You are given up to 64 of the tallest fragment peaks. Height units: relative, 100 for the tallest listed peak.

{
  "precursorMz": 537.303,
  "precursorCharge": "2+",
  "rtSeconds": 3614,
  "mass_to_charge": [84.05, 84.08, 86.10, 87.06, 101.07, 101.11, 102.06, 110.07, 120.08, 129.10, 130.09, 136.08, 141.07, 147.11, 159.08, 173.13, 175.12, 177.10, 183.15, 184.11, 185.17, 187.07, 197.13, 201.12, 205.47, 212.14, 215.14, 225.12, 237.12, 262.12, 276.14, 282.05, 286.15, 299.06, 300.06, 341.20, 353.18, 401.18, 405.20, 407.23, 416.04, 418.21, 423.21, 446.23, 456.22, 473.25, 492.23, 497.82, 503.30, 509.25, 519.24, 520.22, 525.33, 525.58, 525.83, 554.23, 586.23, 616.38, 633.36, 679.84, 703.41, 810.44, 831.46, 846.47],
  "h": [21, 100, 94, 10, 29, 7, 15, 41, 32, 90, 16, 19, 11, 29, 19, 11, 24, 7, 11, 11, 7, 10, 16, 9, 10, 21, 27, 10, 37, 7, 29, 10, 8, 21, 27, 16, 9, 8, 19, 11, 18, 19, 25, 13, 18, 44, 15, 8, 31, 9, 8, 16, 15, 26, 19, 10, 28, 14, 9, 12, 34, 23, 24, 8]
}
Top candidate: ELQSLSLQR [confident]
Matched intensity: 26% | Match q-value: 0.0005
Peak identities: {"imm L/I": 86.10, "y6": 703.41, "y4": 503.30, "imm Q": 101.07, "a2": 215.14, "y1": 175.12, "y7": 831.46, "imm E-H2O": 84.05, "a1": 102.06, "y5": 616.38, "y7-H2O++": 407.23, "b2-H2O": 225.12, "b3-H2O": 353.18, "y2-NH3": 286.15}

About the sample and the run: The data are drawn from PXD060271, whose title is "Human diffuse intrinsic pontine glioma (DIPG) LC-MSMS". Source organism: Homo sapiens. Sample details: material: cells; extract: anti-Flag immunoprecipitation. Proteins were cut into peptides with trypsin. Instrument and fragmentation method: Q Exactive HF, HCD.